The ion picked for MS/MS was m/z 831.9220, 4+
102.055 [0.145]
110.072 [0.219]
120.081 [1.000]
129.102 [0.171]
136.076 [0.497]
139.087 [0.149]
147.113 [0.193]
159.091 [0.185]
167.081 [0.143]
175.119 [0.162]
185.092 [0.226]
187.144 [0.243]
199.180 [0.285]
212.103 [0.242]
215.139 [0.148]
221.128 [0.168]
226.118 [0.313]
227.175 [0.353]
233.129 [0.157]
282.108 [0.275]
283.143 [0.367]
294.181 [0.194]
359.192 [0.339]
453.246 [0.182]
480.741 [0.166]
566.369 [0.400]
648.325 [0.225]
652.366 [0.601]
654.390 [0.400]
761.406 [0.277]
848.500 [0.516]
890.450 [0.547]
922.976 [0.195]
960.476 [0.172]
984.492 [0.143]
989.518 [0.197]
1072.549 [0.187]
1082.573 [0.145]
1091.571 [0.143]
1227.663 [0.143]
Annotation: 175.119 -> y1 | 212.103 -> y3 2+ | 984.492 -> y8 | 922.976 -> y16 2+ | 648.325 -> b5 | 761.406 -> b6 | 890.450 -> b7 | 989.518 -> b8 | 1072.549 -> b9-H2O | 453.246 -> int. PQVQ | 102.055 -> imm E | 110.072 -> imm H | 120.081 -> imm F | 159.091 -> imm W
Interpretation: ARFSWIEVTFENPQVQIHASPEHVVM[Oxidation]TR
How sure: 0.90
Monoisotopic mass: 3323.6510 Da
Matched intensity: 36%
Bonds covered: 8 of 27
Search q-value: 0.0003
Precursor neutral mass: 3323.659 Da
Residues whose order the peaks leave open: A1-W5, T9-N12, P13-S20, P21-V25, M26-T27

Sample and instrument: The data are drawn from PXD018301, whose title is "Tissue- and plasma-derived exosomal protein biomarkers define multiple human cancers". Species listed for the study: Homo sapiens and Mus musculus. Sample details: strain: Pan02 (pancreatic cancer cell line); material: exosomes from cell culture supernatant; extract: sequential ultracentrifugation, tryptic digest. Proteolysis was carried out with trypsin. Fragmentation by HCD.